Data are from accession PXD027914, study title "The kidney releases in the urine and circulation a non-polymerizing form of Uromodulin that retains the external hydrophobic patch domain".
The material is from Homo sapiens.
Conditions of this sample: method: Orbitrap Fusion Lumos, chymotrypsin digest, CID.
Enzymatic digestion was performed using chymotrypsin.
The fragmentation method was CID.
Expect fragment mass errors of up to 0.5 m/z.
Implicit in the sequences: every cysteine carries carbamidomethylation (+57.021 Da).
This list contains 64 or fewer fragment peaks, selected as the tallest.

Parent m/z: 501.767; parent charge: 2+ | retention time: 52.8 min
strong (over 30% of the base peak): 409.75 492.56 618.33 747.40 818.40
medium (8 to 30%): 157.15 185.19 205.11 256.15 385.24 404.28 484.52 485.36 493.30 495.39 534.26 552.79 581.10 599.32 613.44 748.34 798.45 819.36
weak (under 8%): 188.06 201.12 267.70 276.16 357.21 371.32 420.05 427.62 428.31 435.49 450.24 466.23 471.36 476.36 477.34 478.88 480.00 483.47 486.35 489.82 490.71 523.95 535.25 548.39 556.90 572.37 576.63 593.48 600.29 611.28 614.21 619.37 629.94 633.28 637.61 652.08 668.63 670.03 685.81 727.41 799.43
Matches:
1. ALAEDVKAW 0.99
Formula: C46H71N11O14
Calculated monoisotopic mass: 1001.5182 Da
Cleavages seen: 7 of 8
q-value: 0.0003
Protein: Sulfhydryl oxidase 1 (QSOX1, O00391)
Neutral mass: 1001.519 Da
Termini: one end was not made by the enzyme
Peak labels: 205.11 is y1, 276.16 is y2, 404.28 is y3, 618.33 is y5, 747.40 is y6, 818.40 is y7, 409.75 is y7²⁺, 466.23 is y8²⁺, 185.19 is b2, 256.15 is b3, 385.24 is b4, 599.32 is b6, 727.41 is b7, 798.45 is b8, 157.15 is a2, 357.21 is a4, 492.56 is precursor-H2O²⁺, 619.37 is y5 isotope, 748.34 is y6 isotope, 799.43 is b8 isotope, 819.36 is y7 isotope